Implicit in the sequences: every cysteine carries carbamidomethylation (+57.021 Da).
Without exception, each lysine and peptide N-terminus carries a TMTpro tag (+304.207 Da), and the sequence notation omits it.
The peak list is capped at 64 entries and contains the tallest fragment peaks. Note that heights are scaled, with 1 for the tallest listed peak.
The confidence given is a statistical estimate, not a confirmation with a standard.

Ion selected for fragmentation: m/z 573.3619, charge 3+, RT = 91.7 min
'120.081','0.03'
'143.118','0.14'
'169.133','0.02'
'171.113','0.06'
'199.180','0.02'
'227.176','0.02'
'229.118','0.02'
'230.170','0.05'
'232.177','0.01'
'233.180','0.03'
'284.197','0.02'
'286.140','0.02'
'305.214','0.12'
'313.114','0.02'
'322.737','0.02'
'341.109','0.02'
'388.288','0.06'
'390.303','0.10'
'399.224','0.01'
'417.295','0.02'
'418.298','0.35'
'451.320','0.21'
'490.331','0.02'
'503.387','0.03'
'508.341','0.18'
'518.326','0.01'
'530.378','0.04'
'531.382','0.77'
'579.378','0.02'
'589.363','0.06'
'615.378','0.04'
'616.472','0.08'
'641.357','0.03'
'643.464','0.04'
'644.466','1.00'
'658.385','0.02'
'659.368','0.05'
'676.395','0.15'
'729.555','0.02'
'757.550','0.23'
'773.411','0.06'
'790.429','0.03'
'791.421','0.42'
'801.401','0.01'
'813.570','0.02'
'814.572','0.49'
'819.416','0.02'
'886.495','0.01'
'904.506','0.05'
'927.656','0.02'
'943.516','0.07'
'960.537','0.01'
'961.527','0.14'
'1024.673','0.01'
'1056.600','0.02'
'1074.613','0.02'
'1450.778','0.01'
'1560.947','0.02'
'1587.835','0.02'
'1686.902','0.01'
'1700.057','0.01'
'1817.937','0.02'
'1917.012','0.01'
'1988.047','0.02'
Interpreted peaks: [(451.32, "y1"), (508.34, "y2"), (579.38, "y3"), (676.40, "y4"), (791.42, "y5"), (904.51, "y6"), (961.53, "y7"), (1074.61, "y8"), (418.30, "b1"), (531.38, "b2"), (644.47, "b3"), (757.55, "b4"), (814.57, "b5"), (927.66, "b6"), (490.33, "y2-18"), (658.39, "y4-18"), (659.37, "y4-17"), (773.41, "y5-18"), (886.50, "y6-18"), (943.52, "y7-18"), (1056.60, "y8-18"), (1024.67, "b7-18"), (390.30, "a1"), (503.39, "a2"), (616.47, "a3"), (729.56, "a4"), (143.12, "int(LG-28)"), (171.11, "int(LG)"), (199.18, "int(LL-28)"), (227.18, "int(LL)"), (229.12, "int(LD)"), (284.20, "int(LLG)"), (286.14, "int(GLD)"), (341.11, "int(DN[-17.0265]AG)"), (399.22, "int(LGLD)"), (305.21, "whole tag")]
ID: ILLLGLDN[-17.0265]AGK (70%); else ILILGLDN[-17.0265]AGK (5%)

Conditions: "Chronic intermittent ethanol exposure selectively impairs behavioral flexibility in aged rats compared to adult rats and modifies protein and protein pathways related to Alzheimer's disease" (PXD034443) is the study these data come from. The sample was obtained from Rattus norvegicus. The sample: material: hippocampus; time: aged (70 weeks old at start); tmt mix: ethanol gavage and water gavage rats; fraction: 23. The peptides result from digestion with trypsin. The instrument was Q Exactive HF.